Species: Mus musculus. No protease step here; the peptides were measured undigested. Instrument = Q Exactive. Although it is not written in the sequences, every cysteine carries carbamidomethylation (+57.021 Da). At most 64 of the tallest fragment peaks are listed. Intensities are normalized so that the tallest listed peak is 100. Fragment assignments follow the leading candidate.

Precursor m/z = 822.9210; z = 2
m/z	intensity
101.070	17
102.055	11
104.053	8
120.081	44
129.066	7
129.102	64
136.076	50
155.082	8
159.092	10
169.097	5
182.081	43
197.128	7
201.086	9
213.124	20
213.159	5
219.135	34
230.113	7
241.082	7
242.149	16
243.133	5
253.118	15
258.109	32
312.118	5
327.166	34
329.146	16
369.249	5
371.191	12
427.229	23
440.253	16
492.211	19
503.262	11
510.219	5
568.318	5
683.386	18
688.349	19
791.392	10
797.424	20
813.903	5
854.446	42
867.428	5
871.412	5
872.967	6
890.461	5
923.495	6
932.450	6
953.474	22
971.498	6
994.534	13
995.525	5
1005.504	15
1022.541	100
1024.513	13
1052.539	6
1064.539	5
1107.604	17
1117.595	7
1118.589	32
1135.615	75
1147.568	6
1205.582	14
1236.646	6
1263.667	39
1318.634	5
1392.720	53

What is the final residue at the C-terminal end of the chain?
Y = tyrosine.

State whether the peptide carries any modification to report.
Yes, namely acetylation on the N-terminus.

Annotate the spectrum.
101.070 is Q immonium, 102.055 is E immonium, 136.076 is Y immonium, 155.082 is internal-GP, 169.097 is internal-PA, 182.081 is y(1), 201.086 is internal-EA, 213.124 is b(2), 230.113 is internal-QE-CO, 242.149 is internal-LQ, 253.118 is y(2), 258.109 is internal-QE, 327.166 is b(3), 329.146 is internal-QEA, 371.191 is internal-LQE, 440.253 is b(4), 492.211 is y(4)-H2O, 503.262 is b(10)-NH3^2, 510.219 is y(4), 568.318 is b(11)^2, 683.386 is b(6), 688.349 is b(13)-NH3^2, 791.392 is y(7), 797.424 is b(7), 813.903 is parent-H2O^2, 854.446 is b(8), 1005.504 is b(10)-NH3, 1022.541 is b(10), 1117.595 is b(11)-H2O, 1118.589 is b(11)-NH3, 1135.615 is b(11), 1205.582 is y(11), 1263.667 is b(12), 1392.720 is b(13)

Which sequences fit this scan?
#1 [Acetyl]-AVNLSRNGPALQEAY (0.99)

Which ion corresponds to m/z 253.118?
The identity of the m/z 253.118 peak is y(2): the last 2 residues (AY), charge 1+.

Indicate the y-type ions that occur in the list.
y1, y2, y4, y7 and y11.